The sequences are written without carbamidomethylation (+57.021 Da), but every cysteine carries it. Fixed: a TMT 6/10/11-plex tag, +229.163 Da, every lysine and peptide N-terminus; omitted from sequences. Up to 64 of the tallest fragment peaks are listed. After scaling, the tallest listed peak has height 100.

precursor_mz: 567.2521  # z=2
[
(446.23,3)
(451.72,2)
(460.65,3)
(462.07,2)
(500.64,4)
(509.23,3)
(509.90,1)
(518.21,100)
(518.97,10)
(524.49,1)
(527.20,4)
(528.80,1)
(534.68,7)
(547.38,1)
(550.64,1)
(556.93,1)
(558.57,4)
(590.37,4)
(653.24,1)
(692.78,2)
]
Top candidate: M[+15.9949]S[+79.9663]RSGDR
Assignment confidence: 35%
Alternatives: M[+15.9949]SRS[+79.9663]GDR (25%)
The fragments leave the site open.
Precursor neutral mass: 1132.490 Da
Peak annotations for the leading candidate: 590.37 = y5+ | 446.23 = b2-H3PO4+ | 518.21 = precursor-H3PO4++

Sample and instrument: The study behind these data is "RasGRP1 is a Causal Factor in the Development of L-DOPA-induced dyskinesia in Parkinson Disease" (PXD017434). Material from Mus musculus was analysed. Conditions of this sample: material: striatum; treatment: L-DOPA; extract: phosphopeptide enrichment (Fe-NTA). The proteins had been digested by trypsin. Tandem mass spectra were obtained on Orbitrap Fusion by means of CID fragmentation. Fragment tolerance: 0.5 m/z.